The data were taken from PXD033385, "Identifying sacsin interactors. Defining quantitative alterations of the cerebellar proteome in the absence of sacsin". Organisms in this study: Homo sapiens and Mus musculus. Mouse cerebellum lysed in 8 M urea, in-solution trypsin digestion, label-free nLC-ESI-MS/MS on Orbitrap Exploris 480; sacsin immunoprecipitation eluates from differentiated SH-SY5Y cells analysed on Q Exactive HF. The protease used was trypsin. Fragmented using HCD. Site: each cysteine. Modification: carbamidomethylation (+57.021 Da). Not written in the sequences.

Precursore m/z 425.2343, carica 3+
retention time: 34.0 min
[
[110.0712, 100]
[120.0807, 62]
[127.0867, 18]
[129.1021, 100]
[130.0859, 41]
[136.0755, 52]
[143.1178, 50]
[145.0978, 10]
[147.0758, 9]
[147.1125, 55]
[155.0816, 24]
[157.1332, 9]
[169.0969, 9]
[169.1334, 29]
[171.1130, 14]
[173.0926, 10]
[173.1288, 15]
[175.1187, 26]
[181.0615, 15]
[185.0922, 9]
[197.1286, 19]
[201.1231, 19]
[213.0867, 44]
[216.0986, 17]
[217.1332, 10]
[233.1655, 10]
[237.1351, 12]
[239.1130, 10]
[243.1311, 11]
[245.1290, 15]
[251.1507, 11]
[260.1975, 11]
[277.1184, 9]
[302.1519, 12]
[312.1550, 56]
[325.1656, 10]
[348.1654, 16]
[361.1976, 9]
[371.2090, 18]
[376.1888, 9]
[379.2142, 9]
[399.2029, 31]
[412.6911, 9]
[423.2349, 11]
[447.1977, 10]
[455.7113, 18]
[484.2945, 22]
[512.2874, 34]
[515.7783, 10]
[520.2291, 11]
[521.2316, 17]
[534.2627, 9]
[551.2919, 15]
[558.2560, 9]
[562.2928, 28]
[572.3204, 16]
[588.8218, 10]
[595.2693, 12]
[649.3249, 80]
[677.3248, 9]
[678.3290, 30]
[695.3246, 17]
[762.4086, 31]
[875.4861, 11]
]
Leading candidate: PGPFLLSGSRDK (confidence 0.99)
Error: -1.2 ppm
Matched intensity: 41%
Backbone bonds with an ion: 7 of 11
Order not fixed by the main ion series: P3-F4, G8-D11
Peak identities: 147.11 = y1 | 562.29 = y5 | 649.32 = y6 | 325.17 = y6 2+ | 762.41 = y7 | 875.49 = y8 | 588.82 = y11 2+ | 155.08 = b2 | 399.20 = b4 | 512.29 = b5 | 129.10 = y1-H2O | 130.09 = y1-NH3 | 127.09 = a2 | 371.21 = a4 | 484.29 = a5 | 302.15 = int GPF | 120.08 = Imm-F